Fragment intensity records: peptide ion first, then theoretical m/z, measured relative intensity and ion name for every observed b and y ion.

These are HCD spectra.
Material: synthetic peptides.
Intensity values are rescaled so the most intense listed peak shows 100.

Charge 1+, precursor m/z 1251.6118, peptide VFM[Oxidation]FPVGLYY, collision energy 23
(247.144,1) (b2)
(345.145,1) (y2)
(394.180,10) (b3)
(515.250,1) (y4)
(541.248,13) (b4)
(614.318,1) (y5)
(638.301,10) (b5)
(711.371,100) (y6)
(737.369,32) (b6)
(794.391,16) (b7)
(858.440,29) (y7)
(907.475,89) (b8)
(1005.475,10) (y8)
(1070.538,61) (b9)
(1152.543,1) (y9)

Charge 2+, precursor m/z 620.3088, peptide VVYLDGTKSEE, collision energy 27
(148.060,14) (y1)
(199.144,69) (b2)
(362.207,44) (b3)
(364.135,2) (y3)
(492.230,9) (y4)
(521.240,20) (y9^2)
(590.318,5) (b5)
(593.278,5) (y5)
(650.299,36) (y6)
(765.326,83) (y7)
(878.410,47) (y8)
(963.515,3) (b9)
(1041.474,100) (y9)
(1092.557,5) (b10)
(1140.542,6) (y10)

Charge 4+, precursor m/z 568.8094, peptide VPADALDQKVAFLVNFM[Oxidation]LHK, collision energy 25
(147.113,2) (y1)
(197.128,3) (b2)
(268.166,1) (b3)
(346.183,1) (y5^2)
(403.205,2) (y6^2)
(452.739,2) (y7^2)
(469.751,1) (b9^2)
(519.285,1) (b10^2)
(530.966,6) (y13^3)
(544.291,63) (y4)
(554.803,1) (b11^2)
(567.314,1) (b6)
(569.308,100) (y14^3)
(618.334,3) (y10^2)
(628.338,2) (b12^2)
(630.682,2) (y16^3)
(667.868,3) (y11^2)
(669.024,3) (y17^3)
(682.341,5) (b7)
(684.880,4) (b13^2)
(691.360,2) (y5)
(692.703,12) (y18^3)
(709.375,1) (b19^3)
(725.054,19) (y19^3)
(795.945,2) (y13^2)
(805.403,5) (y6)
(853.458,1) (y14^2)
(904.471,2) (y7)
(1038.551,2) (y18^2)

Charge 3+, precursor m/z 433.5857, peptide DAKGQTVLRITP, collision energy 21
(116.071,73) (y1)
(187.071,3) (b2)
(217.118,6) (y2)
(250.627,1) (b5^2)
(300.197,1) (y5^2)
(301.151,8) (b6^2)
(315.166,2) (b3)
(349.732,2) (y6^2)
(350.685,3) (b7^2)
(372.188,1) (b4)
(400.255,1) (y7^2)
(407.227,1) (b8^2)
(485.277,10) (b9^2)
(486.303,8) (y4)
(500.246,9) (b5)
(541.819,25) (b10^2)
(556.843,6) (y10^2)
(592.343,100) (b11^2)
(599.388,92) (y5)
(601.294,39) (b6)
(698.456,9) (y6)
(700.362,3) (b7)
(799.504,2) (y7)

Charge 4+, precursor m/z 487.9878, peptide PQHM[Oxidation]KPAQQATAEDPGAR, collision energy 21
(200.619,75) (y4^2)
(226.119,2) (b2)
(258.132,16) (y5^2)
(303.178,17) (y3)
(358.172,5) (y7^2)
(378.522,9) (b10^3)
(400.230,100) (y4)
(412.205,11) (b11^3)
(435.884,3) (b12^3)
(478.898,9) (b13^3)
(515.257,24) (y5)
(517.240,20) (b14^3)
(531.761,3) (b9^2)
(567.280,26) (b10^2)
(617.803,34) (b11^2)
(638.308,2) (b5)
(644.300,23) (y6)
(653.322,48) (b12^2)
(715.337,12) (y7)
(717.843,28) (b13^2)
(775.357,56) (b14^2)
(816.385,5) (y8)

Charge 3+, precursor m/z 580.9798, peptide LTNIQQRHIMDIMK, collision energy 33
(147.113,84) (y1)
(215.139,45) (b2)
(278.153,27) (y2)
(329.182,11) (b3)
(391.237,16) (y3)
(442.266,23) (b4)
(444.228,9) (y7^2)
(618.338,10) (b10^2)
(637.305,18) (y5)
(650.337,33) (y10^2)
(675.851,81) (b11^2)
(706.879,31) (y11^2)
(750.389,14) (y6)
(763.900,73) (y12^2)
(814.424,100) (y13^2)
(854.484,11) (b7)
(887.448,13) (y7)
(991.543,9) (b8)

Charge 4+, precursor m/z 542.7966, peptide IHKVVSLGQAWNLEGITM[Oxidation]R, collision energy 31
(175.119,8) (y1)
(212.105,5) (y3^2)
(251.150,19) (b2)
(268.647,4) (y4^2)
(289.195,1) (b5^2)
(297.157,2) (y5^2)
(322.154,6) (y2)
(361.679,1) (y6^2)
(379.245,3) (b3)
(389.253,2) (b7^2)
(407.236,9) (b11^3)
(418.221,3) (y7^2)
(423.202,51) (y3)
(445.251,2) (b12^3)
(478.314,6) (b4)
(481.793,10) (b9^2)
(482.945,3) (b13^3)
(517.311,48) (b10^2)
(536.286,11) (y4)
(577.382,9) (b5)
(582.661,1) (b16^3)
(593.308,100) (y5)
(610.351,18) (b11^2)
(616.344,2) (b17^3)
(664.414,4) (b6)
(667.372,67) (b12^2)
(685.698,2) (y18^3)
(722.350,48) (y6)
(723.914,16) (b13^2)
(777.498,6) (b7)
(788.436,1) (b14^2)
(816.946,4) (b15^2)
(834.520,3) (b8)
(835.434,11) (y7)
(949.477,4) (y8)
(962.578,4) (b9)
(1033.615,9) (b10)

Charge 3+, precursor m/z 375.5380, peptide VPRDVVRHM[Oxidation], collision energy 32
(166.053,15) (y1)
(234.632,3) (b4^2)
(279.644,1) (y4^2)
(284.166,1) (b5^2)
(303.112,9) (y2)
(329.179,2) (y5^2)
(353.230,2) (b3)
(411.751,17) (b7^2)
(459.213,8) (y3)
(464.743,4) (y7^2)
(468.257,23) (b4)
(480.280,5) (b8^2)
(513.269,100) (y8^2)
(558.282,6) (y4)
(567.325,12) (b5)
(657.350,3) (y5)
(666.393,4) (b6)
(772.377,6) (y6)
(822.494,3) (b7)

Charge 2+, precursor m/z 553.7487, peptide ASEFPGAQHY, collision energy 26
(159.076,8) (b2)
(182.081,1) (y1)
(288.119,22) (b3)
(319.140,4) (y2)
(336.659,17) (y6^2)
(410.193,8) (y7^2)
(435.187,9) (b4)
(447.199,1) (y3)
(474.714,1) (y8^2)
(518.230,2) (y9^2)
(518.236,2) (y4)
(532.240,1) (b5)
(575.257,8) (y5)
(589.262,1) (b6)
(660.299,1) (b7)
(672.310,100) (y6)
(788.357,1) (b8)
(819.378,18) (y7)
(948.421,5) (y8)
(1035.453,1) (y9)

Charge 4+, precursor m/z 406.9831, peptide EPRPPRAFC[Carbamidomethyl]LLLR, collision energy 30
(175.119,40) (y1)
(201.147,3) (y3^2)
(288.203,100) (y2)
(383.204,1) (b3)
(401.287,86) (y3)
(446.757,4) (y7^2)
(466.943,1) (y11^3)
(476.262,40) (b8^2)
(499.294,8) (y12^3)
(514.371,15) (y4)
(556.277,14) (b9^2)
(573.334,4) (y9^2)
(612.819,3) (b10^2)
(621.861,2) (y10^2)

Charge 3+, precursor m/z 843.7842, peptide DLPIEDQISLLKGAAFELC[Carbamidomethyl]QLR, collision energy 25
(175.119,22) (y1)
(229.118,32) (b2)
(326.171,15) (b3)
(439.255,11) (b4)
(576.292,10) (y4)
(646.843,9) (y11^2)
(689.376,13) (y5)
(703.385,9) (y12^2)
(803.443,35) (y14^2)
(818.419,17) (y6)
(859.985,11) (y15^2)
(924.014,14) (y16^2)
(965.487,13) (y7)
(981.527,42) (y17^2)
(1046.049,85) (y18^2)
(1102.591,29) (y19^2)
(1151.117,100) (y20^2)
(1164.583,22) (y10)